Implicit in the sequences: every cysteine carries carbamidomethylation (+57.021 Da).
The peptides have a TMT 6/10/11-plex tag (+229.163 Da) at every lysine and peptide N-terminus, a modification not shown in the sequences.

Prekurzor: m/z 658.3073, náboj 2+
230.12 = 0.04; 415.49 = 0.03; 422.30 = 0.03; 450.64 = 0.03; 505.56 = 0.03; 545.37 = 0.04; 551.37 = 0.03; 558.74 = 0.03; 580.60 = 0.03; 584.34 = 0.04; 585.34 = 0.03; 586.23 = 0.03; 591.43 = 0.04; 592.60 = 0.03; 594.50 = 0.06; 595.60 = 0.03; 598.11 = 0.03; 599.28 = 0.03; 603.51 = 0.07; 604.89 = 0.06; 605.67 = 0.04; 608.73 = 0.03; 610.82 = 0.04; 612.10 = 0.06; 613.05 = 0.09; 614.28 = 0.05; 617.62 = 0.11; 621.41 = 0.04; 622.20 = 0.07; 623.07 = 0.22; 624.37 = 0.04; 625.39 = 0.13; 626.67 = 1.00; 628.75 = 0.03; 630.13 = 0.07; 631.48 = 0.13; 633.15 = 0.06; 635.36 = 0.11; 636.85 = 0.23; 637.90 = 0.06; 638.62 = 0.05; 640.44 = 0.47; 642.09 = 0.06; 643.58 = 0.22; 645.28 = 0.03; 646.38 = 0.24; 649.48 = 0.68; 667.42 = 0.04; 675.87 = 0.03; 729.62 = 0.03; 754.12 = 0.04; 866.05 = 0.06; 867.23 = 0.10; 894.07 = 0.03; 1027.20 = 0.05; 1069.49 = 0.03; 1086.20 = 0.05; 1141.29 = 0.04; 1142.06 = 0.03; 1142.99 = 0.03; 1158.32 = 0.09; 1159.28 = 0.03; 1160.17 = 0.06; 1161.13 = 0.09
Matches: {"GYGCSICNR": 0.95}
Elemental formula: C50[13C]4H87N16[15N]O17S2; Calculated monoisotopic mass: 1314.6012 Da; Precursor error: -0.9 ppm; Matched intensity: 15%; Measured neutral mass: 1314.600 Da; Residues whose order the peaks leave open: G1-S5
Peak annotations: {"b5": 754.12, "b6": 867.23, "b7": 1027.20, "b8": 1141.29, "precursor-H2O++": 649.48}

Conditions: Organism(s): Homo sapiens. Recorded for this sample: run type: fraction series; material: hiPSC-derived pancreatic endocrine cells and adult pancreatic islets (mixed in TMT pool); extract: basic pH reversed-phase peptide fraction. Digestion enzyme: trypsin. The peptide ions were fragmented by CID; the mass spectrometer was Orbitrap Fusion. Expect fragment mass errors of up to 0.5 m/z.